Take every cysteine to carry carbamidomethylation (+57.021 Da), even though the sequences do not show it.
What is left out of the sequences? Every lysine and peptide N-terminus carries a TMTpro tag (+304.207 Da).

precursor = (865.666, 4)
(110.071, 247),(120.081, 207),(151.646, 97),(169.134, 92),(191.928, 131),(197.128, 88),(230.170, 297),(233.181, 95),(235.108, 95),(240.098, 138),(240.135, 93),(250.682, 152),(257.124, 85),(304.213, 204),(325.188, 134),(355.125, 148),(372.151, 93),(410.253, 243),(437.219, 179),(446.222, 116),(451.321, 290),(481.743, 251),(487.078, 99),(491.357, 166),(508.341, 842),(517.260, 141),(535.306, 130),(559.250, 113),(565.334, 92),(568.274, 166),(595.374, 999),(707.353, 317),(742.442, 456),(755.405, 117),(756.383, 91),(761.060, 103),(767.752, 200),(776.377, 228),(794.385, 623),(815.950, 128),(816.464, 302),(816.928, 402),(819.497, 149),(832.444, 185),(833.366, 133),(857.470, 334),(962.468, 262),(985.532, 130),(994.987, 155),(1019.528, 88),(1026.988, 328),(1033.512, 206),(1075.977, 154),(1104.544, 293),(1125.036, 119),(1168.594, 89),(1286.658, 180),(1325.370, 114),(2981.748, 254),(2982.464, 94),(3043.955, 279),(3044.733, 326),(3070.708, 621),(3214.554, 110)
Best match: TEGDSPAAALS[Phospho]PQM[Oxidation]HQEPVQQDFSGK
Certainty: very strong, 99%
Mods: phosphorylation on S11 and oxidation on M14
Monoisotopic mass: 3458.6311 Da
Explained intensity: 52%
Cleavages seen: 13 of 25
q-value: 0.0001
Source protein: Ankyrin-2 (Ank2, Q8C8R3)
Organism: Mus musculus
Assignments: 110.071 imm. H, 120.081 imm. F, 169.134 int PV-CO, 197.128 int PV, 235.108 int FS, 240.135 int PAA, 257.124 int QQ, 325.188 int PVQ, 372.151 int QQD, 451.321 y1, 508.341 y2, 535.306 b2, 568.274 int PVQQD, 595.374 y3, 707.353 b4, 742.442 y4, 776.377 b5-H2O, 794.385 b5, 857.470 y5, 962.468 b7, 985.532 y6, 1026.988 b17-H3PO4²⁺, 1033.512 b8, 1075.977 b17²⁺, 1104.544 b9, 1125.036 b19-H3PO4²⁺, 1286.658 b11-H3PO4

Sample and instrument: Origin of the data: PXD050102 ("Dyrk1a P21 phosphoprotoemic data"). The biological source of the sample is Mus musculus. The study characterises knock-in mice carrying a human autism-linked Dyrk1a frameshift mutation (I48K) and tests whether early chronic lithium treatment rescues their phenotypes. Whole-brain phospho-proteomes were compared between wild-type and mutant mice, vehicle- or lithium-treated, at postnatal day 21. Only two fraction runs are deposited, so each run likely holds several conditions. The proteins were cleaved with trypsin. Run on Orbitrap Fusion, fragmented with HCD.